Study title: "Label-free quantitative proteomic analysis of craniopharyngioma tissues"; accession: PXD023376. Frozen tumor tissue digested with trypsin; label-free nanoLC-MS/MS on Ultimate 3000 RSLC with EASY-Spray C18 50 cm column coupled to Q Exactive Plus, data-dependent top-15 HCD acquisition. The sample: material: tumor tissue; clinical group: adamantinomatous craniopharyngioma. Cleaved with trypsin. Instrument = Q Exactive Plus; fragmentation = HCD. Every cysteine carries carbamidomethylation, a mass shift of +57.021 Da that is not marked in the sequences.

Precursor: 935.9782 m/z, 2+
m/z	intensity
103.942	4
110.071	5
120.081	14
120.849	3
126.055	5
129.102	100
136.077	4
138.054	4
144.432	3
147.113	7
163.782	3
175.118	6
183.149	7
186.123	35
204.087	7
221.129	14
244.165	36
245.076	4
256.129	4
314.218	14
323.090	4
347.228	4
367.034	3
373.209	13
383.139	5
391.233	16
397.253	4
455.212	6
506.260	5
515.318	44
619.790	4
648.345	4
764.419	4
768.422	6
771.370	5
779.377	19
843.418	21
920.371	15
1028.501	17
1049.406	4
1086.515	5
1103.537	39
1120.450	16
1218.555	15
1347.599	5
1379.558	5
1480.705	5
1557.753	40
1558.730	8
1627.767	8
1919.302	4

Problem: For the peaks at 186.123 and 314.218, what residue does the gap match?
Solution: Gap 128.095: lysine (K), residue mass 128.095.

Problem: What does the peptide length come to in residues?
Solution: The peptide is 17 residues long.

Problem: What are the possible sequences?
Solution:
1) GKKPIEDPANDTVDFPK | 0.99

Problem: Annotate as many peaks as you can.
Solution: 129.102 -> y1-H2O, 1557.753 -> y14, 1103.537 -> y10, 244.165 -> y2, 186.123 -> b2, 843.418 -> y15++, 779.377 -> y14++, 391.233 -> y3, 1218.555 -> y11, 314.218 -> b3, 120.081 -> immonium F, 147.113 -> y1, 455.212 -> internal PIED, 768.422 -> b7, 506.260 -> y4, 1347.599 -> y12, 1086.515 -> y10-NH3, 245.076 -> internal ED

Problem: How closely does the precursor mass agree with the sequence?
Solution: From the calculated m/z, 935.9809, an error of -2.9 ppm follows.

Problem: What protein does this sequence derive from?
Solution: Catenin delta-1 (CTNND1, O60716), residues 632 to 648.

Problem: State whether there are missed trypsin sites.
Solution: 1 found, after K2.

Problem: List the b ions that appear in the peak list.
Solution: b2, b3 and b7.